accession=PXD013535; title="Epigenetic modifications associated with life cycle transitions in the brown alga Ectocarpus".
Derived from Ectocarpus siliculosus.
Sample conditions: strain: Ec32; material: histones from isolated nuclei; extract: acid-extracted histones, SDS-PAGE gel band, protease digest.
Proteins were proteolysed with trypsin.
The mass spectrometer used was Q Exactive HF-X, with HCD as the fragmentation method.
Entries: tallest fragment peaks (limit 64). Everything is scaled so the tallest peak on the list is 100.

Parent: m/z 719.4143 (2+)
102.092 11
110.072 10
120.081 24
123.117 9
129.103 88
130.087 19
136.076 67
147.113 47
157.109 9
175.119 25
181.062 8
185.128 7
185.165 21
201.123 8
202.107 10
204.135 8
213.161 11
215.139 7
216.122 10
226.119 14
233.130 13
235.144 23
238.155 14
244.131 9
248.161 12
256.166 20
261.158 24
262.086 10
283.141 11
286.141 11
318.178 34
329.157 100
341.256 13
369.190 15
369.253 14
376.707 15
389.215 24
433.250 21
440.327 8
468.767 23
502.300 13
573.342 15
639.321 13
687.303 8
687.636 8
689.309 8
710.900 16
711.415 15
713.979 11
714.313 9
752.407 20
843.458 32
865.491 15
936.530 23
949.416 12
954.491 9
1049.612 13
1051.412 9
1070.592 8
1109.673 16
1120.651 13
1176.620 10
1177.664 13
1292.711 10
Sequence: RGDPNVIIALAGNK (prob. 0.99)
Calculated monoisotopic mass: 1436.8100 Da
Error: +2.8 ppm
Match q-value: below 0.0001
Protein's organism: Ectocarpus siliculosus
Measured neutral mass: 1436.814 Da
Residues the ladder does not order: R1-D3, P4-V6
What each peak is:
102.092 11 unassigned
110.072 10 unassigned
120.081 24 unassigned
123.117 9 unassigned
129.103 88 y1-H2O
130.087 19 y1-NH3
136.076 67 unassigned
147.113 47 y1
157.109 9 unassigned
175.119 25 unassigned
181.062 8 unassigned
185.128 7 int. IA
185.165 21 int. VI-CO
201.123 8 unassigned
202.107 10 unassigned
204.135 8 unassigned
213.161 11 int. VI
215.139 7 unassigned
216.122 10 unassigned
226.119 14 unassigned
233.130 13 unassigned
235.144 23 unassigned
238.155 14 unassigned
244.131 9 y2-NH3
248.161 12 unassigned
256.166 20 int. ALA
261.158 24 y2
262.086 10 unassigned
283.141 11 unassigned
286.141 11 unassigned
318.178 34 y3
329.157 100 b3
341.256 13 unassigned
369.190 15 unassigned
369.253 14 int. IALA
376.707 15 b7^2+
389.215 24 y4
433.250 21 b8^2+
440.327 8 unassigned
468.767 23 b9^2+
502.300 13 y5
573.342 15 y6
639.321 13 b6
687.303 8 unassigned
687.636 8 unassigned
689.309 8 unassigned
710.900 16 prec-NH3^2+
711.415 15 unassigned
713.979 11 unassigned
714.313 9 unassigned
752.407 20 b7
843.458 32 unassigned
865.491 15 b8
936.530 23 b9
949.416 12 unassigned
954.491 9 unassigned
1049.612 13 b10
1051.412 9 unassigned
1070.592 8 unassigned
1109.673 16 y11
1120.651 13 b11
1176.620 10 unassigned
1177.664 13 b12
1292.711 10 unassigned